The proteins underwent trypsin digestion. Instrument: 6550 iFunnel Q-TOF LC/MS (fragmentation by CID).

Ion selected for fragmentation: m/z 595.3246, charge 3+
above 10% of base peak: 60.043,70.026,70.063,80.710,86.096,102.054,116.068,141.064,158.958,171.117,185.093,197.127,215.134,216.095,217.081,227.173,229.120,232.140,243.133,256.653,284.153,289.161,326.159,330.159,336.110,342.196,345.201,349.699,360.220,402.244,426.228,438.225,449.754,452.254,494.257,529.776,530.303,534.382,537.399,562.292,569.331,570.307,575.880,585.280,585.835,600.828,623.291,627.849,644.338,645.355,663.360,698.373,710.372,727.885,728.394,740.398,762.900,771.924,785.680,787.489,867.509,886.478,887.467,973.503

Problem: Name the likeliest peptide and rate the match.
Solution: ELSPASLLSELNQIGGR - confident

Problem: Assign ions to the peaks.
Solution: 232.140 [y2]; 289.161 [y3]; 402.244 [y4]; 530.303 [y5]; 886.478 [y8]; 973.503 [y9]; 243.133 [b2]; 698.373 [b7]; 740.398 [y7-NH3]; 762.900 [y15-NH3(2+)]; 102.054 [a1]; 569.331 [int. PASLLS]; 60.043 [imm. S]; 70.063 [imm. P]; 86.096 [imm. L/I]

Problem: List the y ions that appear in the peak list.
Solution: y2, y3, y4, y5, y8 and y9.

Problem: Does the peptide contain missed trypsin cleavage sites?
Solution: The peptide contains none.

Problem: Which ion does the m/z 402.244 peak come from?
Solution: m/z 402.244 corresponds to y4, i.e. the last 4 residues (IGGR), charge 1+.